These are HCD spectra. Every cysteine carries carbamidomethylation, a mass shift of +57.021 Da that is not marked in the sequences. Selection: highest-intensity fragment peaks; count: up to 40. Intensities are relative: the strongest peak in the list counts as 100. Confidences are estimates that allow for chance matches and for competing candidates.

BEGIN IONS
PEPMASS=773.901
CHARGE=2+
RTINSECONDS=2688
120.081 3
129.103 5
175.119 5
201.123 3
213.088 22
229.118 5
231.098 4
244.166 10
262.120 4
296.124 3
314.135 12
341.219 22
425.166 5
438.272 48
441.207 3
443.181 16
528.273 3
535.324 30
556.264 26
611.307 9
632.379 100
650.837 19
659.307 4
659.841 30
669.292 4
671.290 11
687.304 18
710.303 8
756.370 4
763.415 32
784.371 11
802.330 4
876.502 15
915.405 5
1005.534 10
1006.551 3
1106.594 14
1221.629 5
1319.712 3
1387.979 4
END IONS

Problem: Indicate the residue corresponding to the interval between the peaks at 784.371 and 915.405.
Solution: A residue mass of 131.040, that of methionine (M), matches the observed gap of 131.034.

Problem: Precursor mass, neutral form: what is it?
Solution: It comes to 1545.787 Da, via (m/z − 1.00728) × 2.

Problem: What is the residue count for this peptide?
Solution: The peptide is 14 residues long.

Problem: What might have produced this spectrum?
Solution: LDPDTELMPPPPPK - 99%

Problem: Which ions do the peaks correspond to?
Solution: 632.38 [y6+], 438.27 [y4+], 763.42 [y7+], 535.32 [y5+], 659.84 [y12++], 556.26 [int. PDTEL], 341.22 [y3+], 213.09 [int. DP], 650.84 [y12-H2O++], 687.30 [int. PDTELM], 443.18 [int. PDTE], 876.50 [y8+], 1106.59 [y10+], 314.14 [int. PDT], 784.37 [b7+], 671.29 [b6+], 244.17 [y2+], 611.31 [y11++], 229.12 [b2+], 915.41 [b8+], 1221.63 [y11+], 129.10 [y1-H2O+], 231.10 [int. TE], 201.12 [a2+], 296.12 [int. PDT-H2O]

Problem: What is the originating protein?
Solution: mRNA-capping enzyme (RNGTT, O60942), residues 578 to 591.

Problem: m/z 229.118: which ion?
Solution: The peak at m/z 229.118 is the ion b2+, which here means the first 2 residues (LD), charge 1+.

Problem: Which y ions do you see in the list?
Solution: y2, y3, y4, y5, y6, y7, y8, y10, y11 and y12.